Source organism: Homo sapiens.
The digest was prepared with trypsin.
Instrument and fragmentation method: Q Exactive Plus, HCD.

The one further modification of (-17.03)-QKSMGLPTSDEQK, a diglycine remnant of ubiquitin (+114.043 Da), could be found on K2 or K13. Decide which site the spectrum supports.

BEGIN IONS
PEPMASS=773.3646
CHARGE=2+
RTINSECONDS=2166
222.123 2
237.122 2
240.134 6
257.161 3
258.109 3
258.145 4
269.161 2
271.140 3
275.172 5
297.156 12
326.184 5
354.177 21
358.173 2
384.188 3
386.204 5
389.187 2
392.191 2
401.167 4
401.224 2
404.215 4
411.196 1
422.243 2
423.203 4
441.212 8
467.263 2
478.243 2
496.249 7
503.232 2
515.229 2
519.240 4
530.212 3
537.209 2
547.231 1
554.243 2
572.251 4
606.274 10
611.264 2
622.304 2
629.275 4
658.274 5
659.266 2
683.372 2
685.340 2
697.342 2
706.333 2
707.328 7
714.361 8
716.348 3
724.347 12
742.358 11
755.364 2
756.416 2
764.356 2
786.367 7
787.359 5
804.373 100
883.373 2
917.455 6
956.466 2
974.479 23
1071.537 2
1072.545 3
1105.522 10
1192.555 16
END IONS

The modified site is K2, giving (-17.03)-QK(+114.04)SMGLPTSDEQK. Checked against y7 at 804.373, y9 at 974.479 and y11 at 1192.555: K2 fits, no fit for K13.

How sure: 99%
Peak assignments:
y2-H2O 257.161
internal EQ 258.109
y2-NH3 258.145
y2 275.172
a2 326.184
b2 354.177
y3-H2O 386.204
internal SMGL 389.187
internal PTSD 401.167
y3 404.215
b3-H2O 423.203
b3 441.212
y4 519.240
internal PTSDE 530.212
b4-H2O 554.243
b4 572.251
y5 606.274
b5-H2O 611.264
b5 629.275
internal PTSDEQ 658.274
y6 707.328
a6 714.361
b6-H2O 724.347
b6 742.358
p-H2O++ 764.356
y7-H2O 786.367
y7 804.373
y8 917.455
y9-H2O 956.466
y9 974.479
y10 1105.522
y11 1192.555